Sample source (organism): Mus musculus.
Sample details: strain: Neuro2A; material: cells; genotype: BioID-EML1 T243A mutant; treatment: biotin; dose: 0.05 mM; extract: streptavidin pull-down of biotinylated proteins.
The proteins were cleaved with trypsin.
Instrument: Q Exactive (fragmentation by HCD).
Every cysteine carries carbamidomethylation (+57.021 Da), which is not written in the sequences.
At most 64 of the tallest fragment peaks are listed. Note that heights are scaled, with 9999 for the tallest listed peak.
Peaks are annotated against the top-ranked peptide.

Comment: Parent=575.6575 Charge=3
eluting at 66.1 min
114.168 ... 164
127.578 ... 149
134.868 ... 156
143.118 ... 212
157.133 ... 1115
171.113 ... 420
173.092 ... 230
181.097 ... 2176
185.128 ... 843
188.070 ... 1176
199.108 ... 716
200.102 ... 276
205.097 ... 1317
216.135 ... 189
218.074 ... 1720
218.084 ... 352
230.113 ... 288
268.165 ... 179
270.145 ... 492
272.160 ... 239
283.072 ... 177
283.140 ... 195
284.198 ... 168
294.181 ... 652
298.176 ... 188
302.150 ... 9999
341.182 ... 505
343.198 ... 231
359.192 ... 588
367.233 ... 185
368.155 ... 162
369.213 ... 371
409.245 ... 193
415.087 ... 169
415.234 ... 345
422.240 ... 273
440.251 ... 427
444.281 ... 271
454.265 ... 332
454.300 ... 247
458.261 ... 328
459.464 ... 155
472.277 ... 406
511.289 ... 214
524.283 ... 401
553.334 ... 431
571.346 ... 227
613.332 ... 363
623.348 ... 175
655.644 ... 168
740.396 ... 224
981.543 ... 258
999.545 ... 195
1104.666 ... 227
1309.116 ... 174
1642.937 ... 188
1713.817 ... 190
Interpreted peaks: 143.118 -> int(VA-CO), 157.133 -> a2, 171.113 -> int(VA), 173.092 -> int(TA), 181.097 -> int(PT-H2O), 185.128 -> b2, 199.108 -> int(PT), 200.102 -> int(AQ), 205.097 -> y1, 230.113 -> int(QT), 268.165 -> int(GIP), 272.160 -> b3, 284.198 -> int(IVA), 302.150 -> y2, 341.182 -> b4-H2O, 343.198 -> int(TAGI), 359.192 -> b4, 369.213 -> int(GIPT), 409.245 -> int(PTLP), 415.234 -> y3, 444.281 -> a5, 454.265 -> b5-H2O, 472.277 -> b5, 553.334 -> b6-H2O, 571.346 -> b6, 613.332 -> y5, 981.543 -> b11-H2O, 999.545 -> b11
Proposed peptide: IASSIVAQTAGIPTLPW
How sure: 99%
Calculated monoisotopic mass: 1723.9509 Da
Share of listed intensity explained: 71%
Bond coverage: 10 of 16
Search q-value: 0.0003
Source protein: Acetyl-CoA carboxylase 1 (Acaca, Q5SWU9)
Location: 243-259
Residues the ladder does not order: I1-A2, A7-G11, P13-T14